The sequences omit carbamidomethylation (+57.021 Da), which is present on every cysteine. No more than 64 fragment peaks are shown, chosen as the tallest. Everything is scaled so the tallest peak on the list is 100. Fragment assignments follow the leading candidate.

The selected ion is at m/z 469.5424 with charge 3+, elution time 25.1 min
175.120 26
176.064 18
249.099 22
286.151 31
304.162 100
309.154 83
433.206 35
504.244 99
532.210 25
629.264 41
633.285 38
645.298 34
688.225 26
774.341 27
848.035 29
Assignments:
- 304.162: y(2)
- 504.244: y(4)
- 633.285: y(5)
- 433.206: y(3)
- 645.298: b(5)
- 286.151: y(2)-H2O
- 774.341: b(6)
- 175.120: y(1)
- 532.210: b(4)
Match: IQHELEEAEER with an aluminium ion in place of three protons (+23.958 Da) (unlocalised) [low]; LQHELEEAEER + an aluminium ion in place of three protons (+23.958 Da) (site open) [low]
I/L variants: identical fragment masses.

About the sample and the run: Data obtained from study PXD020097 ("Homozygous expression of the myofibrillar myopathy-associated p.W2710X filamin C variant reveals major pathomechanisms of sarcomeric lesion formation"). The sample material stems from Mus musculus. Sample conditions: material: soleus muscle fiber sarcoplasm, laser-microdissected; extract: tryptic digest. Enzymatic digestion was performed using trypsin. Instrument: Q Exactive.